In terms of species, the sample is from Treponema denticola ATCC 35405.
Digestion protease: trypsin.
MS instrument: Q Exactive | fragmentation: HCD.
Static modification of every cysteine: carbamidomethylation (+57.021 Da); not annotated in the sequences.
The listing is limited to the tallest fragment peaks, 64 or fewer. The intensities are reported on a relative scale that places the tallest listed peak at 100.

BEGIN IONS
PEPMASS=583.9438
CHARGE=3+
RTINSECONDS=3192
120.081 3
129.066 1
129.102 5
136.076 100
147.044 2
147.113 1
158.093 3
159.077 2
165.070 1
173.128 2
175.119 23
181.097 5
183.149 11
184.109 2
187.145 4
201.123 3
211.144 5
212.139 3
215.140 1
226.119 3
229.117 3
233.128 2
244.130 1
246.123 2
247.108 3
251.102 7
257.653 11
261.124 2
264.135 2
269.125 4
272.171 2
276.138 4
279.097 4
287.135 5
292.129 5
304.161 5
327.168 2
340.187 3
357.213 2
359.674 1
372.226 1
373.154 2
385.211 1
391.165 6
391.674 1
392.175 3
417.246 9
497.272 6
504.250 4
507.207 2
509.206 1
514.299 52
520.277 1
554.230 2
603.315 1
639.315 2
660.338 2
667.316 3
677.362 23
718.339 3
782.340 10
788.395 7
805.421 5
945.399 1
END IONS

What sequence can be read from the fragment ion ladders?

The precursor, m/z 583.9438 with charge state 3+, has neutral mass 1748.810 Da.

We read the y series from the C-terminus, starting from water plus a proton (19.018):
y1 175.119: +156.101 = R
y2 304.161: +129.042 = E
y3 417.246: +113.085 = L/I
y4 514.299: +97.053 = P
y5 677.362: +163.063 = Y
y6 805.421: +128.059 = Q
Interval from the last y ion to the full peptide (MH+): 944.40 = an unresolved gap

Starting from a proton (1.007), the b series reads from the N-terminus:
b2 276.138: +275.131 = possibly F + Q, or K + M(+15.99)
b3 391.165: +115.027 = D
b4 504.250: +113.085 = L/I
b5 667.316: +163.066 = Y
b6 782.340: +115.024 = D
b7 945.399: +163.059 = Y

That gives {275.131}DLYDYQYPLER; these steps do not settle the rest. L stands for leucine or isoleucine, which have the same mass.

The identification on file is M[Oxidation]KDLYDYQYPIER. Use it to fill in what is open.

M[Oxidation]K weighs 275.130, for the gap of 275.131.
The whole peptide comes to 1748.808 Da, against 1748.810 measured.

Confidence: high, 99%
What each peak is:
Y immonium	136.076
y1-NH3	158.093
y1	175.119
internal PI-CO	183.149
internal DL-CO	201.123
internal PI	211.144
b2-CH4SO	212.139
internal DL	229.117
internal YP-CO	233.128
internal KD	244.130
internal YD-CO	251.102
y4++	257.653
internal YP	261.124
internal YQ-CO	264.135
b2	276.138
internal YD	279.097
y2-NH3	287.135
internal YQ	292.129
y2	304.161
b3-CH4SO	327.168
internal PIE	340.187
internal KDL	357.213
b3-H2O	373.154
b3	391.165
b6++	391.674
y3	417.246
y4-NH3	497.272
b4	504.250
internal DLYD	507.207
y4	514.299
internal KDLY	520.277
b5-CH4SO	603.315
a5	639.315
y5-NH3	660.338
b5	667.316
y5	677.362
b6-CH4SO	718.339
b6	782.340
y6-NH3	788.395
y6	805.421
b7	945.399